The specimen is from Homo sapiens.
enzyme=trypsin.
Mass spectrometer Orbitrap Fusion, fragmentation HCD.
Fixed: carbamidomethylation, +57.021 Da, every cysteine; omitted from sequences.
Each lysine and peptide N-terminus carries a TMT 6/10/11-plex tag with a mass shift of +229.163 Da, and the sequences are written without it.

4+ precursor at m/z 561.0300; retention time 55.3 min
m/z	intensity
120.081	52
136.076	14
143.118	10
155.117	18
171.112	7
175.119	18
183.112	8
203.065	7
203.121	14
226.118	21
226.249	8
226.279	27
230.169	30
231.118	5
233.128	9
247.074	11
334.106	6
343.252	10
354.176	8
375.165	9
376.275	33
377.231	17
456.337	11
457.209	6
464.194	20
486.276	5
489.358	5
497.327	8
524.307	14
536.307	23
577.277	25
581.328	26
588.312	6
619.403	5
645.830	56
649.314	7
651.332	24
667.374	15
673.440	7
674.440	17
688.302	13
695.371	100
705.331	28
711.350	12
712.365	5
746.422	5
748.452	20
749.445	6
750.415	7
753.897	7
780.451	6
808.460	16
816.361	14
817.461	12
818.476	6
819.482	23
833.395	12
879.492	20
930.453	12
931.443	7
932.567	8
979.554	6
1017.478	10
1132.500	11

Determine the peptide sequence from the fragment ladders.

The precursor appears at m/z 561.0300 with charge 4+; its neutral mass is 2240.091 Da.

y ions: C-terminus first, starting mass water plus a proton (19.018):
y1 175.119: +156.101 = R
y3 464.194: +289.075 = possibly C(+57.02) + E (order not shown)
y4 577.277: +113.083 = L/I
y5 705.331: +128.054 = Q
y6 833.395: +128.064 = Q
y7 930.453: +97.058 = P
y8 1017.478: +87.025 = S
y9 1132.500: +115.022 = D
Whole peptide (MH+) minus the last y ion: 1108.60 = a gap that this step does not resolve

b ions, from the N-terminus, starting at a proton (1.007):
b2 524.307: +523.300 = perhaps F + F, after taking off the terminal +229.16
b3 581.328: +57.021 = G
b4 695.371: +114.043 = N
b5 808.460: +113.089 = L/I
b6 879.492: +71.032 = A

Joining the ladders at b 879.492 and y 1132.500: 230.11 = possibly M + V (order not shown)

Together the steps give <523.300>GNLA<230.11>DSPQQL<289.075>R, with each open stretch written as its mass. Leu and Ile weigh the same, so both are written L.

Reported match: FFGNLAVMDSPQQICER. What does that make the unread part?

523.300 Da is [+229.1629]-FF, whose residues add up to 523.300.
230.11 Da is VM, whose residues add up to 230.109.
289.075 Da is C[+57.0215]E, whose residues add up to 289.073.
Whole peptide: calculated 2240.092 Da, measured 2240.091.

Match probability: 0.99
Fragment matches:
695.371	b4
120.081	imm F
230.169	intact tag
705.331	y5
581.328	b3
577.277	y4
226.118	int(PQ)
879.492	b6
464.194	y3
175.119	y1
808.460	b5
667.374	a4
524.307	b2
203.121	int(VM-CO)
816.361	y6-NH3
688.302	y5-NH3
833.395	y6
930.453	y7
1132.500	y9
247.074	int(MD)
143.118	int(AV-CO)
1017.478	y8
354.176	int(PQQ)
203.065	int(DS)
171.112	int(AV)
457.209	y7-NH3^2
334.106	int(MDS)
231.118	int(VM)